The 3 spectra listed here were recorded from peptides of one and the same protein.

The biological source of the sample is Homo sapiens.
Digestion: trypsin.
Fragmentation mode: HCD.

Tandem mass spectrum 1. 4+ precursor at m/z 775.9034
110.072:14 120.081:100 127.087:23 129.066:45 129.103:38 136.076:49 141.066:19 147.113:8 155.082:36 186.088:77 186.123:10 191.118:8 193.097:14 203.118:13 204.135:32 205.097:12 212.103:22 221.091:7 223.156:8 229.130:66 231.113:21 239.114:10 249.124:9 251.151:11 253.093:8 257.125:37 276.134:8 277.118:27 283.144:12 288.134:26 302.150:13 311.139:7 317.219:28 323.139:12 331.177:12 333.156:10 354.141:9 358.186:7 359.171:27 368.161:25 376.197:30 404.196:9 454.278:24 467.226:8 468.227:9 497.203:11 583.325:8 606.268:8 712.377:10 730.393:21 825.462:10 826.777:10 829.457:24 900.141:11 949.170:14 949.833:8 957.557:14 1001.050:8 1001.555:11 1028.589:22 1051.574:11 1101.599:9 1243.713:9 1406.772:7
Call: GAGAFGYFEVTHDITKYSKAKVFEHIGK [almost certain]
Peak assignments:
110.072 14 imm. H
120.081 100 imm. F
127.087 23 none
129.066 45 b2
129.103 38 y1-18
136.076 49 imm. Y
141.066 19 none
147.113 8 y1
155.082 36 none
186.088 77 b3
186.123 10 y2-18
191.118 8 none
193.097 14 internal-GY-28
203.118 13 none
204.135 32 y2
205.097 12 internal-FG
212.103 22 none
221.091 7 internal-GY
223.156 8 internal-HI-28
229.130 66 a4
231.113 21 none
239.114 10 b4-18
249.124 9 internal-FE-28
251.151 11 internal-HI
253.093 8 internal-HD
257.125 37 b4
276.134 8 internal-GAF
277.118 27 internal-FE
283.144 12 internal-YF-28
288.134 26 none
302.150 13 none
311.139 7 internal-YF
317.219 28 y3
323.139 12 none
331.177 12 none
333.156 10 internal-GAFG
354.141 9 internal-THD
358.186 7 none
359.171 27 none
368.161 25 internal-FGY
376.197 30 a5
404.196 9 b5
454.278 24 y4
467.226 8 internal-EVTH
468.227 9 none
497.203 11 internal-GYFE
583.325 8 y5
606.268 8 b7-18
712.377 10 y6-18
730.393 21 y6
825.462 10 none
826.777 10 none
829.457 24 y7
900.141 11 none
949.170 14 none
949.833 8 none
957.557 14 y8
1001.050 8 y17^2+
1001.555 11 y17^2+ 13C
1028.589 22 y9
1051.574 11 y18^2+
1101.599 9 none
1243.713 9 y11
1406.772 7 y12

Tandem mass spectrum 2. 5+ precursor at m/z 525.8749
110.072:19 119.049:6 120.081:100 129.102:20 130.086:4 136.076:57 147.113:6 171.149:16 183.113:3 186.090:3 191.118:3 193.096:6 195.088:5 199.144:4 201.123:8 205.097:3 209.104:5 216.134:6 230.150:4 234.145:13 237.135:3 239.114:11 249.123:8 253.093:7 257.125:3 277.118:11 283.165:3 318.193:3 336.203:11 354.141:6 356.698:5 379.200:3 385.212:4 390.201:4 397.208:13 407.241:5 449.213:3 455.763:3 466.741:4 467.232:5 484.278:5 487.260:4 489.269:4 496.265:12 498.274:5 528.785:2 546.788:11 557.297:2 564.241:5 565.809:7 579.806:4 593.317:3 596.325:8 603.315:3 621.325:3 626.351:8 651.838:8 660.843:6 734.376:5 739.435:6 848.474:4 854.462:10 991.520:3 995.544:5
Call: VVHAKGAGAFGYFEVTHDITKYSK [almost certain]
Peak assignments:
110.072 19 imm. H
119.049 6 none
120.081 100 imm. F
129.102 20 y1-18
130.086 4 y1-17
136.076 57 imm. Y
147.113 6 y1
171.149 16 a2
183.113 3 internal-VT-18
186.090 3 none
191.118 3 none
193.096 6 none
195.088 5 none
199.144 4 b2
201.123 8 internal-VT
205.097 3 internal-FG
209.104 5 internal-HA
216.134 6 y2-18
230.150 4 internal-TK
234.145 13 y2
237.135 3 internal-VH
239.114 11 internal-TH
249.123 8 internal-FE-28
253.093 7 internal-HD
257.125 3 internal-GAGA
277.118 11 internal-FE
283.165 3 none
318.193 3 b3-18
336.203 11 b3
354.141 6 internal-THD
356.698 5 none
379.200 3 y3-18
385.212 4 none
390.201 4 none
397.208 13 y3
407.241 5 b4
449.213 3 none
455.763 3 none
466.741 4 none
467.232 5 none
484.278 5 none
487.260 4 y8-18^2+
489.269 4 b11-18^2+
496.265 12 y8^2+
498.274 5 b11^2+
528.785 2 none
546.788 11 y9^2+
557.297 2 none
564.241 5 none
565.809 7 none
579.806 4 b12^2+
593.317 3 none
596.325 8 y10^2+
603.315 3 none
621.325 3 none
626.351 8 y5
651.838 8 y11-18^2+
660.843 6 y11^2+
734.376 5 y12^2+
739.435 6 y6
848.474 4 none
854.462 10 y7
991.520 3 y8
995.544 5 b11

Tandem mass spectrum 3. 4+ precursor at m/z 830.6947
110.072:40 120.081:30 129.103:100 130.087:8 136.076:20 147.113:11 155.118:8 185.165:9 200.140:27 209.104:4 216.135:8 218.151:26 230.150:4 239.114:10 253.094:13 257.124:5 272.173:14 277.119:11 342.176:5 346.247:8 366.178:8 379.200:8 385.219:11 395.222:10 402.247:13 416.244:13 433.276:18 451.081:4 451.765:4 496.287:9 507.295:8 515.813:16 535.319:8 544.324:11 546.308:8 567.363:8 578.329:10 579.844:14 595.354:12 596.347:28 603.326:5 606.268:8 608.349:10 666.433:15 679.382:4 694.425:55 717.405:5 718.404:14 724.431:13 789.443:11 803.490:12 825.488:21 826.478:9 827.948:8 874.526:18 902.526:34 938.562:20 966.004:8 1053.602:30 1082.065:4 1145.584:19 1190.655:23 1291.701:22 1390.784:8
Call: IPERVVHAKGAGAFGYFEVTHDITKYSKAK [almost certain]
Peak assignments:
110.072 40 imm. H
120.081 30 imm. F
129.103 100 y1-18
130.087 8 y1-17
136.076 20 imm. Y
147.113 11 y1
155.118 8 none
185.165 9 none
200.140 27 y2-18
209.104 4 internal-HA
216.135 8 internal-SK
218.151 26 y2
230.150 4 internal-TK
239.114 10 internal-TH
253.094 13 internal-HD
257.124 5 internal-GAGA
272.173 14 none
277.119 11 internal-FE
342.176 5 none
346.247 8 y3
366.178 8 internal-HDI
379.200 8 internal-KYS
385.219 11 internal-ERV
395.222 10 none
402.247 13 none
416.244 13 b7^2+
433.276 18 y4
451.081 4 none
451.765 4 b8^2+
496.287 9 b4
507.295 8 b9-17^2+
515.813 16 b9^2+
535.319 8 b10-18^2+
544.324 11 b10^2+
546.308 8 none
567.363 8 a5
578.329 10 b5-17
579.844 14 b11^2+
595.354 12 b5
596.347 28 y5
603.326 5 none
606.268 8 none
608.349 10 b12^2+
666.433 15 a6
679.382 4 none
694.425 55 b6
717.405 5 b14^2+
718.404 14 internal-PERVVH
724.431 13 y6
789.443 11 none
803.490 12 none
825.488 21 y7
826.478 9 none
827.948 8 none
874.526 18 a8
902.526 34 b8
938.562 20 y8
966.004 8 none
1053.602 30 y9
1082.065 4 none
1145.584 19 y21^2+
1190.655 23 y10
1291.701 22 y11
1390.784 8 y12

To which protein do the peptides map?
Catalase (CAT, P04040).

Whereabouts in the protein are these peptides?
IPERVVHAKGAGAFGYFEVTHDITKYSKAK (69-98), VVHAKGAGAFGYFEVTHDITKYSK (73-96), GAGAFGYFEVTHDITKYSKAKVFEHIGK (78-105).

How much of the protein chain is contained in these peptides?
Residues covered: 37; residues in the protein: 527; coverage: 7%.